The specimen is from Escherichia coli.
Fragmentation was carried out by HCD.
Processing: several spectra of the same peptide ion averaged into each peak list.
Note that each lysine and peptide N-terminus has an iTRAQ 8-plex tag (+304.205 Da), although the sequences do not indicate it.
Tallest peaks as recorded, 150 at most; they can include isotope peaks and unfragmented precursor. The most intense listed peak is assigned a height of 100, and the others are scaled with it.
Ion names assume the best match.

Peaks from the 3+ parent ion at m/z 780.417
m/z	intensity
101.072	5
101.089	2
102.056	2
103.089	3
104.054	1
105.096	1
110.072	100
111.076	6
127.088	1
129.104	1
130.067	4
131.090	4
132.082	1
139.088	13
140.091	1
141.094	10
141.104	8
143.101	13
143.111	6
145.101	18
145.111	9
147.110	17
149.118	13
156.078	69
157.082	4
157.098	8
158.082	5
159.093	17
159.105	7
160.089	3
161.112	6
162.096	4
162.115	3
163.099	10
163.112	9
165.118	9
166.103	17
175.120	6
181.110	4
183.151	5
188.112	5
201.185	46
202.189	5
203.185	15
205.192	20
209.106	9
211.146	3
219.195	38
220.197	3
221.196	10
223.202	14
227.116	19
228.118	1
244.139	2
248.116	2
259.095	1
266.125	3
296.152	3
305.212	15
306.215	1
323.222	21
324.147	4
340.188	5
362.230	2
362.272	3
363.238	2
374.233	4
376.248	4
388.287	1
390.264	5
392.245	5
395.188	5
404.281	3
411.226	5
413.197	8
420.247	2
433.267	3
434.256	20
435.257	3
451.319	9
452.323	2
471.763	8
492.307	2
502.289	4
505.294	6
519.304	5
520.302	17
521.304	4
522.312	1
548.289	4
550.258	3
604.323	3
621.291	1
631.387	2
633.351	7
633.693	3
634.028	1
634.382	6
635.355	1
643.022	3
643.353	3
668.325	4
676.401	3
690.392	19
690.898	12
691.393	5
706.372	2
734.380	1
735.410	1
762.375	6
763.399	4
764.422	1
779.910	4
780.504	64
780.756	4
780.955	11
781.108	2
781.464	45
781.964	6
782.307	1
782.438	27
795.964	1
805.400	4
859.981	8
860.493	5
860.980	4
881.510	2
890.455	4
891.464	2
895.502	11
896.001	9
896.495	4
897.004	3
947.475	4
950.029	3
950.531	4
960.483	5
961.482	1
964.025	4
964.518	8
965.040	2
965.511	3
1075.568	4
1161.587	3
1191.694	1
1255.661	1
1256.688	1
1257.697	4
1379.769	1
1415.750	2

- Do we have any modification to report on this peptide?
  No modifications to list.

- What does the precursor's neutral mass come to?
  Using (m/z − 1.00728) × 3, the mass is 2338.229 Da.

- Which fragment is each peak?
  156.078 [y1 +H] | 227.116 [y2 +A] | 413.197 [y3 +W] | 550.258 [y4 +H] | 621.291 [y5 +A] | 960.483 [y8 +PLE] | 434.256 [b1 +E] | 505.294 [b2 +A] | 633.351 [b3 +Q] | 890.455 [b5 +EQ] | 947.475 [b6 +G] | 1379.769 [b7 +K] | 690.392 [b7²⁺] | 859.981 [b10²⁺ +PLE] | 895.502 [b11²⁺ +A] | 964.025 [b12²⁺ +H] | 209.106 [y2-H2O] | 395.188 [y3-H2O] | 340.188 [internal PLE] | 411.226 [internal PLEA] | 548.289 [internal PLEAH] | 101.072 [immonium Q] | 102.056 [immonium E] | 110.072 [immonium H] | 159.093 [immonium W] | 305.212 [tag ion] | 111.076 [immonium H 13C] | 157.082 [y1 13C] | 228.118 [y2 13C] | 306.215 [tag ion 13C] | 435.257 [b1 13C] | 690.898 [b7²⁺ 13C] | 691.393 [b7²⁺ 13C2] | 860.493 [b10²⁺ 13C] | 860.980 [b10²⁺ 13C2] | 891.464 [b5 13C] | 896.001 [b11²⁺ 13C] | 896.495 [b11²⁺ 13C2] | 897.004 [b11²⁺ 13C3] | 961.482 [y8 13C] | 964.518 [b12²⁺ 13C]

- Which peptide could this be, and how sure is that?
  EAQEQGKPLEAHWAH
How sure: very strong, 99%

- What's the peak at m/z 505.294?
  Peak m/z 505.294 -> b2: the first 2 residues (EA), charge 1+.

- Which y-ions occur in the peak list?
  y1, y2, y3, y4, y5 and y8.